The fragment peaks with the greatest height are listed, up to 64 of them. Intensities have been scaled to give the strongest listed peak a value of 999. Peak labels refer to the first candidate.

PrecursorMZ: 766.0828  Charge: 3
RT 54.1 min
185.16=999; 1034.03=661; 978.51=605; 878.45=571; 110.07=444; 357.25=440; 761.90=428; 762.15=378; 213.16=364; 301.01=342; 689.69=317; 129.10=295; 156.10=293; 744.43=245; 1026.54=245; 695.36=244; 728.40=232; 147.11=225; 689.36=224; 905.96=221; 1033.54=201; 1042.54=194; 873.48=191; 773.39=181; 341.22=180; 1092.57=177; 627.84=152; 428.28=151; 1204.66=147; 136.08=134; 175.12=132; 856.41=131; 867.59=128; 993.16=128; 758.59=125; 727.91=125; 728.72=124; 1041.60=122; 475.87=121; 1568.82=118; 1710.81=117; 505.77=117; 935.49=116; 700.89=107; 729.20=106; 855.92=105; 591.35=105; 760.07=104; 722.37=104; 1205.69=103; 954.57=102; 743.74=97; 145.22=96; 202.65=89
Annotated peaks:
- y1+, 147.11
- y3+, 357.25
- y4+, 428.28
- y5+, 591.35
- y6+, 728.40
- y8+, 954.57
- y9+, 1041.60
- y10+, 1204.66
- y12++, 727.91
- y15++, 878.45
- y16++, 978.51
- y17++, 1042.54
- y17+++, 695.36
- b2+, 213.16
- b3+, 341.22
- b9+, 1092.57
- b13+, 1568.82
- y1-H2O+, 129.10
- y17-H2O++, 1033.54
- y17-NH3++, 1034.03
- a2+, 185.16
- parent-H2O+++, 760.07
- H immonium, 110.07
- Y immonium, 136.08
Peptide call: LVQK(lac)GEDHLYSLLHYAPIK, probability 0.90
Theoretical neutral mass: 2295.2263 Da
Matched intensity: 57%
Backbone bonds with an ion: 12 of 18
Protein: NADH dehydrogenase [ubiquinone] 1 beta subcomplex subunit 9 (LOC113213785, A0A6J1T6B0)

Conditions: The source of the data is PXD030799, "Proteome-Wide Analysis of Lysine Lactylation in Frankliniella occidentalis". organism=Frankliniella sp. BIOUG14947-G11. Sample conditions: material: whole insect; extract: anti-lactyllysine immunoaffinity enrichment. Digest: trypsin. Instrument = Q Exactive HF; fragmentation = HCD.